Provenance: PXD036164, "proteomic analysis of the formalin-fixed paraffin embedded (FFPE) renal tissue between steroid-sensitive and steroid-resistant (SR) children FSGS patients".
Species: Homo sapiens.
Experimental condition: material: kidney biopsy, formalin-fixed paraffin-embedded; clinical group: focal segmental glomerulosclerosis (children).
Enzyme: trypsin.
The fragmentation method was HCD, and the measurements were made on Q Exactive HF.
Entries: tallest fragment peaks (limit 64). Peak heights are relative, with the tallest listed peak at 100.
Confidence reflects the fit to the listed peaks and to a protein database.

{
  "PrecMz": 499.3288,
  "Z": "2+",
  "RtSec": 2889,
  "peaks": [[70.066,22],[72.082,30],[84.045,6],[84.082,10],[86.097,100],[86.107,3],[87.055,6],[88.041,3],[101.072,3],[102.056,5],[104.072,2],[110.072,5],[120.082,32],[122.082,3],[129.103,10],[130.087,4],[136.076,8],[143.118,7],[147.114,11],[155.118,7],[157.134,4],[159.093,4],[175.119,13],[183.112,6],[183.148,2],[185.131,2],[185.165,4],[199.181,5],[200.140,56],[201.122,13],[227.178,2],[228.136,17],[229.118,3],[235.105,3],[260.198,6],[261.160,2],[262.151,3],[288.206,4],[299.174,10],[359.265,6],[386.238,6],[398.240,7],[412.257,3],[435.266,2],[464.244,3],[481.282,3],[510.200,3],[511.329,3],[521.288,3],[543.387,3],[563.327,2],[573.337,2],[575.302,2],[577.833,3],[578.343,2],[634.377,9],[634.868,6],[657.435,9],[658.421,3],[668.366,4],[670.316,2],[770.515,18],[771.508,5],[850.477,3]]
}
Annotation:
ion	m/z
y1 +K	147.114
y2 +I	260.198
y3 +V	359.265
y5 +AI	543.387
y6 +N	657.435
y7 +L	770.515
b2 +[+57.0215]-GL	228.136
y1-H2O	129.103
y1-NH3	130.087
a1	87.055
a2	200.140
int AI-CO	157.134
int AI	185.131
int LL-CO	199.181
int LL	227.178
int LNA	299.174
int NAIV	398.240
int LLNA	412.257
immonium V	72.082
immonium K-NH3	84.082
immonium L/I	86.097
Peptide matches: {"[+57.0215]-GLLNAIVIK": 0.70}